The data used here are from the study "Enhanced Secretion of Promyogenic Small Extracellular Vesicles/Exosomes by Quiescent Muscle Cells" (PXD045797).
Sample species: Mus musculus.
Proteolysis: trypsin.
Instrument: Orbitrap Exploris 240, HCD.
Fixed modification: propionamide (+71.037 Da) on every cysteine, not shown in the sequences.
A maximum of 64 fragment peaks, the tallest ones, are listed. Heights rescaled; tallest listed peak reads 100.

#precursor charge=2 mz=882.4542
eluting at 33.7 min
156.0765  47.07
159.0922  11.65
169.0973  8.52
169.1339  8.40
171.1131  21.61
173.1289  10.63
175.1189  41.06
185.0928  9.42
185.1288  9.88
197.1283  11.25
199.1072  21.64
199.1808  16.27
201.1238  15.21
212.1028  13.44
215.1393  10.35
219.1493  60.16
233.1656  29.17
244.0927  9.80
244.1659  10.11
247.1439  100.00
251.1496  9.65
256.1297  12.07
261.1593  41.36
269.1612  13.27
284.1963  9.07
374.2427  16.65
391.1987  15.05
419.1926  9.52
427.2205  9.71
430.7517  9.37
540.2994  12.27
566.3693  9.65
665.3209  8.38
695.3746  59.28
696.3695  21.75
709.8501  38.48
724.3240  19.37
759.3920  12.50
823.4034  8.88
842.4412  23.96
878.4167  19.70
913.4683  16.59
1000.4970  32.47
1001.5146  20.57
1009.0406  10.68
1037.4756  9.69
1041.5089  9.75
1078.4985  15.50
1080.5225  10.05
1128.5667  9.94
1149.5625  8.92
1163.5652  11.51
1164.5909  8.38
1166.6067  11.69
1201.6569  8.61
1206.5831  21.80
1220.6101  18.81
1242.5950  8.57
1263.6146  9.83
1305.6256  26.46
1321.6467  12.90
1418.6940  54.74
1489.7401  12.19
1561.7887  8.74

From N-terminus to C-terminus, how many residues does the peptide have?
The peptide is 16 residues long.

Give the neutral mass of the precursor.
1762.894 Da, obtained as 2 × (m/z − 1.00728).

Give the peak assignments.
{"y1": 156.0765, "y2": 269.1612, "y6": 695.3746, "y7": 842.4412, "y8": 913.4683, "y9": 1000.4970, "y10": 1163.5652, "y11": 1220.6101, "y12": 1321.6467, "y13": 1418.6940, "y13 2+": 709.8501, "y14 2+": 759.3920, "b2": 247.1439, "b11": 1166.6067, "y2-H2O": 251.1496, "a2": 219.1493, "int(VP-CO)": 169.1339, "int(PT-CO)": 171.1131, "int(PS)": 185.0928, "int(VP)": 197.1283, "int(PT)": 199.1072, "int(PTG)": 256.1297, "int(PTGY)": 419.1926, "int(PSEI)": 427.2205, "int(PSEIL)": 540.2994}

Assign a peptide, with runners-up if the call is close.
VFVPTGYSAFPSEILH [0.99]